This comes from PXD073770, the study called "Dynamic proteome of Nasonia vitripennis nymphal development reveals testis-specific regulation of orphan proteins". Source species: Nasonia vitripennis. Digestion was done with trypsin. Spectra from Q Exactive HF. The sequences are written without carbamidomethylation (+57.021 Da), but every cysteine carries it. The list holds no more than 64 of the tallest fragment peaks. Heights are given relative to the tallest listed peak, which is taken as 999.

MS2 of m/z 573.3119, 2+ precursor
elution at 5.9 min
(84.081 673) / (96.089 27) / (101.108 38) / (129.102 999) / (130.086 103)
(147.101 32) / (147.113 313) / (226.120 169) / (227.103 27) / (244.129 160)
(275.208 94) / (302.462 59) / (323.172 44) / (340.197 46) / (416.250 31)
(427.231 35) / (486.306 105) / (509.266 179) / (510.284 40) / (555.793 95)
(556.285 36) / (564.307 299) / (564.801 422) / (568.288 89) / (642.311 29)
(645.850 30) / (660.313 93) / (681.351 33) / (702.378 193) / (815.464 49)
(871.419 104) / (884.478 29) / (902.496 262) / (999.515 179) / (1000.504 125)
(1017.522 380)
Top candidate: KDSIESPNKK (confident, 99%)
Modifications: none; Calculated monoisotopic mass: 1144.6088 Da; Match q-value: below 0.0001; From protein: Uncharacterized protein (A0A7M7LJU2); Order not shown by the fragments: E5-S6, P7-N8
Peak identities:
m/z 147.113: y_1
m/z 275.208: y_2
m/z 486.306: y_4
m/z 702.378: y_6
m/z 815.464: y_7
m/z 902.496: y_8
m/z 1017.522: y_9
m/z 509.266: y_9++
m/z 244.129: b_2
m/z 660.313: b_6
m/z 871.419: b_8
m/z 999.515: b_9
m/z 129.102: y_1-H2O
m/z 130.086: y_1-NH3
m/z 884.478: y_8-H2O
m/z 1000.504: y_9-NH3
m/z 226.120: b_2-H2O
m/z 227.103: b_2-NH3
m/z 642.311: b_6-H2O
m/z 101.108: a_1
m/z 564.307: parent-H2O++
m/z 564.801: parent-NH3++
m/z 340.197: internal PNK
m/z 427.231: internal SPNK
m/z 84.081: imm(K-NH3)